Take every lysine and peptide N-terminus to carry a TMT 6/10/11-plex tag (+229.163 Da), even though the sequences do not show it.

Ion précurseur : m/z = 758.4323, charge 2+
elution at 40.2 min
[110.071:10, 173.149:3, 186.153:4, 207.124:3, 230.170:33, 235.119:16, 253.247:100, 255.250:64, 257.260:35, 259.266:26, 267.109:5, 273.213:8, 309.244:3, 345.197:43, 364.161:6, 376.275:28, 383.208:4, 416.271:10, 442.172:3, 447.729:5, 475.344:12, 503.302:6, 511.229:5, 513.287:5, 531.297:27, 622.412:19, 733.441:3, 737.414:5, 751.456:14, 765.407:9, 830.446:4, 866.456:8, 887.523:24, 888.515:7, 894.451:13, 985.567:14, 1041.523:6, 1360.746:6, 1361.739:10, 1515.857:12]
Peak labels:
Imm-H: 110.071
cleaved tag: 230.170
b1+: 345.197
internal-PHE: 364.161
y1+: 376.275
b5++: 383.208
a2+: 416.271
b6++: 447.729
y2+: 475.344
a3+: 503.302
internal-PHEF: 511.229
b3-H2O+: 513.287
b3+: 531.297
y3+: 622.412
y4-H2O+: 733.441
a5+: 737.414
y4+: 751.456
b5+: 765.407
a6+: 866.456
y5+: 888.515
b6+: 894.451
y6+: 985.567
b7+: 1041.523
p+: 1515.857
Potential peptides: {"DVSPHEFVK": "near certain, 99%"}
Modified residues: only the fixed ones; Elemental formula: C64[13C]8H112N14[15N]2O19; Mass error: +0.1 ppm; Share of listed intensity explained: 49%; Backbone bonds with an ion: 7 of 8; Measured neutral mass: 1514.850 Da; Order taken from the database: V2-S3

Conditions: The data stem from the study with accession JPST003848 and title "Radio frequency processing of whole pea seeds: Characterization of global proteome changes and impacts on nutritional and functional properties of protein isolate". The sample originates from Lathyrus oleraceus subsp. oleraceus. Sample conditions: material: seed protein isolate. Enzyme: trypsin. Acquisition was done on Q Exactive.